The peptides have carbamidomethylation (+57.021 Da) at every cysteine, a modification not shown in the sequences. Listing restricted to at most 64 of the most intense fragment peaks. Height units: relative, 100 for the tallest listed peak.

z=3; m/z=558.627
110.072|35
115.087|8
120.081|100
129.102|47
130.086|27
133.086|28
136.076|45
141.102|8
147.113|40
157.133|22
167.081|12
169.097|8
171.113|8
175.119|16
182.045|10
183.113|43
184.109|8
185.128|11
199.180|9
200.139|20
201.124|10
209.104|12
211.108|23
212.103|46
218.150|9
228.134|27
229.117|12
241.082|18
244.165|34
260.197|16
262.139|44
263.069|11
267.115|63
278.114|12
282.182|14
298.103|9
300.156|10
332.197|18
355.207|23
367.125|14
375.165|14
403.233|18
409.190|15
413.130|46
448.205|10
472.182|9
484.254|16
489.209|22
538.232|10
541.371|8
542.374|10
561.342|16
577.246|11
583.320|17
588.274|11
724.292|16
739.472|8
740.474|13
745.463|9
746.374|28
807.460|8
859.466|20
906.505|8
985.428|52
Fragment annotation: 147.11 y1; 218.15 y2; 355.21 y3; 484.25 y4; 583.32 y5; 859.47 y7; 228.13 b2; 129.10 y1-H2O; 130.09 y1-NH3; 201.12 y2-NH3; 211.11 b2-NH3; 200.14 a2; 375.17 int(PNY); 489.21 int(NPNY); 588.27 int(PNYNV); 110.07 H immonium; 136.08 Y immonium
Candidates:
- LNPNYNVLYVEHAK, near certain, 99%
Formula: C77H116N20O22 | Calculated mass: 1672.8573 Da | Intensity explained: 31% | Precursor neutral mass: 1672.859 Da

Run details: Species listed for the study: Spodoptera frugiperda and Trichoplusia ni. Sample details: strain: Sf21; material: cells; extract: tryptic peptides, high pH reversed-phase prefractionated; method: MaxQuant Andromeda peak list, HCD FTMS. Protease for the digest: trypsin. Where isotope peaks gave a fragment's charge, it was converted to its singly charged m/z.